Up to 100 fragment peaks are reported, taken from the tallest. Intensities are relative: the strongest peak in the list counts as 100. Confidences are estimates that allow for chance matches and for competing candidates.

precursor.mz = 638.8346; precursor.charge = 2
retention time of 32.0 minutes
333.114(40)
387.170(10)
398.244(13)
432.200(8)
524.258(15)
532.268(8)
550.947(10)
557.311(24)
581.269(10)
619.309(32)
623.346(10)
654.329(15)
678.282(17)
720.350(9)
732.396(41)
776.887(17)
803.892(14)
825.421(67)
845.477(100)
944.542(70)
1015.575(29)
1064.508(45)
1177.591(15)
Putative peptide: M[Oxidation]NAVLLSEDIR (99%)
Modifications: oxidation on M1; Molecular formula: C53H93N15O19S; Theoretical neutral mass: 1275.6493 Da; Error: +4.2 ppm; Matched intensity: 49%; Neutral mass: 1275.655 Da; Residues whose order the peaks leave open: M1-N2, E8-R11
Ions assigned:
mz,ion
532.268,y4
619.309,y5
732.396,y6
845.477,y7
944.542,y8
1015.575,y9
432.200,b4
398.244,int NAVL

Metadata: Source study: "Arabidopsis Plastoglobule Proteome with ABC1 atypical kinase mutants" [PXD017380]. Sample species: Arabidopsis thaliana. Recorded for this sample: strain: Col-0; time: 2.5 weeks growth; medium: soil, 16 hour photoperiod. Protein digestion was performed with trypsin. Acquired on Q Exactive.